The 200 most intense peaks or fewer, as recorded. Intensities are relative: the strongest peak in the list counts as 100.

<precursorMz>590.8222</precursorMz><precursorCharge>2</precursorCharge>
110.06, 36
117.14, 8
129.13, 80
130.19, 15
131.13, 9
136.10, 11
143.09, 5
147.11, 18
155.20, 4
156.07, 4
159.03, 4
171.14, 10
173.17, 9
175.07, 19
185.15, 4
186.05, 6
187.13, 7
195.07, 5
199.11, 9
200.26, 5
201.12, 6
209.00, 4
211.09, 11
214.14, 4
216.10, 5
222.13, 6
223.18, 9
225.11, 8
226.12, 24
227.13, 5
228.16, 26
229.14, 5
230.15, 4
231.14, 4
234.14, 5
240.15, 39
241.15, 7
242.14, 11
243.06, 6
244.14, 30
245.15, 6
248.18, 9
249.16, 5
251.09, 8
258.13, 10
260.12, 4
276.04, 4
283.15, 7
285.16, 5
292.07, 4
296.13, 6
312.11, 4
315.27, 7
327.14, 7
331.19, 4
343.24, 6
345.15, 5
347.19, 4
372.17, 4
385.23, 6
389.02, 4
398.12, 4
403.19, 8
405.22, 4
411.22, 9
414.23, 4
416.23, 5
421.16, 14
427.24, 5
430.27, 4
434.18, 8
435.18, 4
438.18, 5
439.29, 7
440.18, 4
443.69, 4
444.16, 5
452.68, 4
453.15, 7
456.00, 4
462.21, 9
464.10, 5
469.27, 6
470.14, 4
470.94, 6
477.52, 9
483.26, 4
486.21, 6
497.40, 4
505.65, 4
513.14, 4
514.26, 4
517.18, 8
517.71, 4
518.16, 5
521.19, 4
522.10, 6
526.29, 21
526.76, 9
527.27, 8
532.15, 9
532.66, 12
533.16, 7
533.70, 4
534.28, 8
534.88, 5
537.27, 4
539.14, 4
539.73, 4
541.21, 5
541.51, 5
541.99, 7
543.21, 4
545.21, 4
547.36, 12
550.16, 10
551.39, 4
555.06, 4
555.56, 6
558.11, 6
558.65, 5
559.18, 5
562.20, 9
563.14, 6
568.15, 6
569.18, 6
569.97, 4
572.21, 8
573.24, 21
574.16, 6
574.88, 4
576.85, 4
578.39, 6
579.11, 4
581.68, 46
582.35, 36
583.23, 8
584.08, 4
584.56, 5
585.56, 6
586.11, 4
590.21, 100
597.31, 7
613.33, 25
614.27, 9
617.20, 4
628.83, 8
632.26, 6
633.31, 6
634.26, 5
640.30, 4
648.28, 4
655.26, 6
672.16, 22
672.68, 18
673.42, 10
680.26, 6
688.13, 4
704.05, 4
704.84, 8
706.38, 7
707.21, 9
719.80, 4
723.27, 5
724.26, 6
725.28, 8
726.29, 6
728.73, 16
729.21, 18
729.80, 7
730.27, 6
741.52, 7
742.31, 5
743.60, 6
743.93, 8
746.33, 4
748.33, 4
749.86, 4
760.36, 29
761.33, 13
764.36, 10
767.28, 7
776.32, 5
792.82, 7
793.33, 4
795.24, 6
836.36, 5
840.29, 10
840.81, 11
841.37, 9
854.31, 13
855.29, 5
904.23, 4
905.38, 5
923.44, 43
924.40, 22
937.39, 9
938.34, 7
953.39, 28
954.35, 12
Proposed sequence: EKYFSGPKPK (prob. 98%)
Modified residues: none
Monoisotopic mass: 1179.6288 Da
Backbone bonds with an ion: 7 of 9
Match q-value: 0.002
From protein: Polyunsaturated fatty acid lipoxygenase ALOX12 (ALOX12, P18054)
Taxon: Homo sapiens
Stretches of unproven order: E1-K2, P7-K8
Explained peaks: 129.13 y1-H2O, 136.10 immonium Y, 147.11 y1, 226.12 y2-H2O, 240.15 b2-H2O, 244.14 y2, 258.13 b2, 403.19 b3-H2O, 421.16 b3, 462.21 y8++, 469.27 y4, 526.29 y5, 550.16 b4-H2O, 568.15 b4, 581.68 precursor-H2O++, 613.33 y6, 614.27 y6 iso1, 655.26 b5, 760.36 y7, 761.33 y7 iso1, 923.44 y8, 924.40 y8 iso1, 937.39 b8, 938.34 b8 iso1

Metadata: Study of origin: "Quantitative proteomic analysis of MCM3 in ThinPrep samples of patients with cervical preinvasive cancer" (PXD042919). The specimen is from Homo sapiens. Pilot clinical proteomics study testing whether proteins measured in residual ThinPrep cervical cytology samples (notably MCM3 and EVPL) can discriminate women with no lesion (NILM), ASC-US and low-grade lesion or worse (≥LSIL). These runs are the label-free DDA shotgun analyses of individual patient ThinPrep samples, measured in monthly batches on two Orbitrap instruments; targeted PRM was used for quantification. The digestion used trypsin. MS2 resolution: low (0.5 m/z tolerance).